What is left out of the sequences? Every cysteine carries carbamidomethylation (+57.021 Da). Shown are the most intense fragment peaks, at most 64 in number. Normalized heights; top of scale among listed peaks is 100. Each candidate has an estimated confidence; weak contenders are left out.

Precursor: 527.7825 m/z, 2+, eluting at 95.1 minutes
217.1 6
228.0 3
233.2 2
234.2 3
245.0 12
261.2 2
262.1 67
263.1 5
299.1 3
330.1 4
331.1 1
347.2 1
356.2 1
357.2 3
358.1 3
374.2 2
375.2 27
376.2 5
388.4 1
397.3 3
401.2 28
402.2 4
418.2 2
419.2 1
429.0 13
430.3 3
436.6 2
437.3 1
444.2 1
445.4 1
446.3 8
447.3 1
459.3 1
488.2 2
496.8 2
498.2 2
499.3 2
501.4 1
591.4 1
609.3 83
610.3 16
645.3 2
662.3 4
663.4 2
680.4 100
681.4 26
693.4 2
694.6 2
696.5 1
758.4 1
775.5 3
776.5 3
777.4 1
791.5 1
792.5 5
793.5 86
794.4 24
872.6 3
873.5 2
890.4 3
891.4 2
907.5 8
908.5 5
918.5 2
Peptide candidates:
1) FNLASFLDK (secure, 99%)
PTMs: none | Bond coverage: 4 of 8 | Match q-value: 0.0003 | Protein: Alkaline amylopullulanas (mhp605, Q5ZZV2) | Protein positions: 331-339 | Taxon: Mesomycoplasma hyopneumoniae | Observed mass: 1053.550 Da | Order not fixed by the main ion series: S5-K9
What each peak is: 609.3 -> y5; 680.4 -> y6; 793.5 -> y7; 907.5 -> y8; 446.3 -> b4; 234.2 -> a2; 245.0 -> b2-17 or y2-17; 262.1 -> y2 or b2; 375.2 -> b3 or y3; 447.3 -> b4 13C; 610.3 -> y5 13C; 681.4 -> y6 13C; 794.4 -> y7 13C

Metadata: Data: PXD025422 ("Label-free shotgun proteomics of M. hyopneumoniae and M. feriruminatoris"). The study covers Mesomycoplasma hyopneumoniae 232 and Mycoplasma feriruminatoris. Recorded for this sample: strain: 232; material: cells; medium: Hayflick medium without glucose with 0.5% sodium pyruvate; time: 48 h growth. Digestion: trypsin. Instrument = LTQ Orbitrap Velos; fragmentation = CID. The fragment scans are low resolution (about ±0.5 m/z).